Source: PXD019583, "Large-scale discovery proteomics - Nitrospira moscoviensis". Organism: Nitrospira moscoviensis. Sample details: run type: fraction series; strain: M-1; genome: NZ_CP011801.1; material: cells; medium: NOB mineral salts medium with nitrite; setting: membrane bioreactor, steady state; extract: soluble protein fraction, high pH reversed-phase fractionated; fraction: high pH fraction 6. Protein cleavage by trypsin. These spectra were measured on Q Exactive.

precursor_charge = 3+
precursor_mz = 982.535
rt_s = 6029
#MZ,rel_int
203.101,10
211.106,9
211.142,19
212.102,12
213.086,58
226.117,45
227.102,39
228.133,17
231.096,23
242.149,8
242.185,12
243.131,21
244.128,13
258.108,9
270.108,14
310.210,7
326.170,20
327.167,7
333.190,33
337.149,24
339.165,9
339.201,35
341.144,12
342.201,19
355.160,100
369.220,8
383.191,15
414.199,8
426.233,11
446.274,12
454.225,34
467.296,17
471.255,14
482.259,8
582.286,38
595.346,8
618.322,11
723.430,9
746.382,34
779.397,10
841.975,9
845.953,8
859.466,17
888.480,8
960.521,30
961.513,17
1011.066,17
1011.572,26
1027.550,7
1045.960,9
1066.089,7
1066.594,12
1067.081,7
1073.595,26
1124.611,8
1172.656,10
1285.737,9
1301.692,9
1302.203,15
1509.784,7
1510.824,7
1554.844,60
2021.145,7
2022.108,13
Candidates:
1. ETLPEQVQPQLKPGDLVLTLGAGDIWK (prob. 0.99)
Mods: none | Elemental formula: C134H217N33O41 | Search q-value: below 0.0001 | Protein: UDP-N-acetylmuramate--L-alanine ligase (murC, A0A0K2G878) | Organism: Nitrospira moscoviensis | Order not shown by the fragments: E1-T2, P4-Q8, P9-L11, P13-D15, G21-A22, G23-D24, W26-K27
Explained peaks: 333.190 (y2), 446.274 (y3), 618.322 (y5), 746.382 (y7), 859.466 (y8), 960.521 (y9), 1073.595 (y10), 1172.656 (y11), 1285.737 (y12), 1554.844 (y15), 841.975 (y16^2), 2021.145 (y19), 1011.066 (y19^2), 1301.692 (y24^2), 231.096 (b2), 1066.089 (y20-H2O^2), 1066.594 (y20-NH3^2), 213.086 (b2-H2O), 326.170 (b3-H2O), 779.397 (b7-H2O), 203.101 (a2), 242.149 (internal-LGA), 270.108 (internal-PGD), 337.149 (internal-PEQ-H2O), 339.201 (internal-PQL), 355.160 (internal-PEQ), 383.191 (internal-PGDL), 454.225 (internal-PEQV), 467.296 (internal-PQLK), 482.259 (internal-PGDLV), 582.286 (internal-PEQVQ), 595.346 (internal-PGDLVL), 1011.572 (y19^2 M+1), 1302.203 (y24^2 M+1)